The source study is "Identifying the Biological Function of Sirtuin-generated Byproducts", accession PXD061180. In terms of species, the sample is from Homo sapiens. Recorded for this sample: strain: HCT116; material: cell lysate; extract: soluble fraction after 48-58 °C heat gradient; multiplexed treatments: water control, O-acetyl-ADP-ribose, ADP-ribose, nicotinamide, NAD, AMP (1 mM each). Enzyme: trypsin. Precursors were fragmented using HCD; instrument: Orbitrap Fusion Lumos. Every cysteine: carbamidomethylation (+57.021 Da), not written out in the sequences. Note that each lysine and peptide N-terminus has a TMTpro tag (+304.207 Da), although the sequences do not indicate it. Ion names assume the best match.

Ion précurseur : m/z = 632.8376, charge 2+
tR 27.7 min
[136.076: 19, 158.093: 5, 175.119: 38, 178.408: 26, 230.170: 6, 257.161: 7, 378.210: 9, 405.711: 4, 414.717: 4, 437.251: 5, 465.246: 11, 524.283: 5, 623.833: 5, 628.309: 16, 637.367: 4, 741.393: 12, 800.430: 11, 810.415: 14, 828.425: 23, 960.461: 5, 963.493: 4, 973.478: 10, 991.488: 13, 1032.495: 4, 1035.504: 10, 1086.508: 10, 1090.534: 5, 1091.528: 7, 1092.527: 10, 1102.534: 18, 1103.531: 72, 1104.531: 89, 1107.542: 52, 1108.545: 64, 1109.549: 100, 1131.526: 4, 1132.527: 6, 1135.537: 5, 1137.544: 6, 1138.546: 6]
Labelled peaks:
- 136.076: immonium Y
- 158.093: y1-NH3
- 175.119: y1
- 257.161: y2-NH3
- 437.251: y3
- 465.246: b1
- 524.283: y4
- 623.833: prec-H2O 2+
- 628.309: b2
- 637.367: y5
- 741.393: b3
- 800.430: y6
- 810.415: b4-H2O
- 828.425: b4
- 963.493: a5
- 973.478: b5-H2O
- 991.488: b5
Sequences that fit:
#1 CYLSYVR (confidence 0.99)
Modifications: only the fixed ones | Monoisotopic mass: 1263.6606 Da | Share of listed intensity explained: 28% | Cleavages seen: 6 of 6 | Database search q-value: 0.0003 | Taxon: Homo sapiens | Precursor neutral mass: 1263.661 Da | Order taken from the database: none